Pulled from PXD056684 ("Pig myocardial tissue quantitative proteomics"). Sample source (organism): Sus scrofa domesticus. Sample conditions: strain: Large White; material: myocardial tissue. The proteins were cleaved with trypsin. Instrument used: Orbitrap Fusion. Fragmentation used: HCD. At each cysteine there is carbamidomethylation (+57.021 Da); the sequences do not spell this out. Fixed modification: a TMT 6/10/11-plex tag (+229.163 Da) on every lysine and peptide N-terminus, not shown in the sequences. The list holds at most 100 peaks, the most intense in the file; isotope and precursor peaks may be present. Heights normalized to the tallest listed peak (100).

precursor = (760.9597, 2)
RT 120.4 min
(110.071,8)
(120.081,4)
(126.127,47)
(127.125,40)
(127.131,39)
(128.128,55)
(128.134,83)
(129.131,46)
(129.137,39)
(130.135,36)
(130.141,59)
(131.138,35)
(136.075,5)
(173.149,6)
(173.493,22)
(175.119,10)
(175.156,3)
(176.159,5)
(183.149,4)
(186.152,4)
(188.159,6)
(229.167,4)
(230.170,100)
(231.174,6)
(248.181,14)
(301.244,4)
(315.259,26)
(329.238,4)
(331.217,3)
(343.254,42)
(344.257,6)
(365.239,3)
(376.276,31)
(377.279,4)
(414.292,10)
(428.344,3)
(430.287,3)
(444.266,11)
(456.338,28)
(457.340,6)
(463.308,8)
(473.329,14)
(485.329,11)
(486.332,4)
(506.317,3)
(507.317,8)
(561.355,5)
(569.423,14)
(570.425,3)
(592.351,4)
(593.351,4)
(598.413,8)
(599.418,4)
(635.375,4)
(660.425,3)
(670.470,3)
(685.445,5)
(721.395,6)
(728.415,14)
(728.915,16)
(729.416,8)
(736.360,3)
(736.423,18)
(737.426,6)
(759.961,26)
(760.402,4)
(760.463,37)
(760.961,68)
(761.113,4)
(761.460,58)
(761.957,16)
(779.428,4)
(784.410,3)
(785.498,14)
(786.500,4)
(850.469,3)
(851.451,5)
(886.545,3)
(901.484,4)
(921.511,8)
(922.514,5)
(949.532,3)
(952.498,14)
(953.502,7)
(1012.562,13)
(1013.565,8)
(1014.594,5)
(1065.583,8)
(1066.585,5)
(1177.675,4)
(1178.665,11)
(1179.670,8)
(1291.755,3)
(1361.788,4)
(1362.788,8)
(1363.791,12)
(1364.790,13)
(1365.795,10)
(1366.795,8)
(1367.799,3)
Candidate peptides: {"ILITDTQMK": "99%"}
Molecular formula: C62[13C]8H123N13[15N]2O19S; Precursor mass error: -0.1 ppm; Intensity explained: 69%; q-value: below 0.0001; Order not shown by the fragments: none
Peak assignments: reporter ion at 126.13, reporter ion at 127.13, reporter ion at 127.13, reporter ion at 128.13, reporter ion at 128.13, reporter ion at 129.13, reporter ion at 129.14, reporter ion at 130.14, reporter ion at 130.14, reporter ion at 131.14, tag ion at 230.17, tag ion iso1 at 231.17, a1 at 315.26, b1 at 343.25, b1 iso1 at 344.26, y1 at 376.28, y1 iso1 at 377.28, a2 at 428.34, b2 at 456.34, b2 iso1 at 457.34, y2 at 507.32, b3 at 569.42, b3 iso1 at 570.43, y3 at 635.38, b4 at 670.47, y4 at 736.42, y4 iso1 at 737.43, precursor^2 at 760.96, precursor^2 iso1 at 761.46, precursor^2 iso2 at 761.96, b5 at 785.50, b5 iso1 at 786.50, y5 at 851.45, b6 at 886.55, y6 at 952.50, y6 iso1 at 953.50, y7 at 1065.58, y7 iso1 at 1066.59, y8 at 1178.67, y8 iso1 at 1179.67
Looks chimeric with: LAALSIEESK (2+), giving b2 at 414.29, y2 at 463.31, b3 at 485.33, y3 at 592.35, b4 at 598.41, b5 at 685.45, y4 at 721.40, y6 at 921.51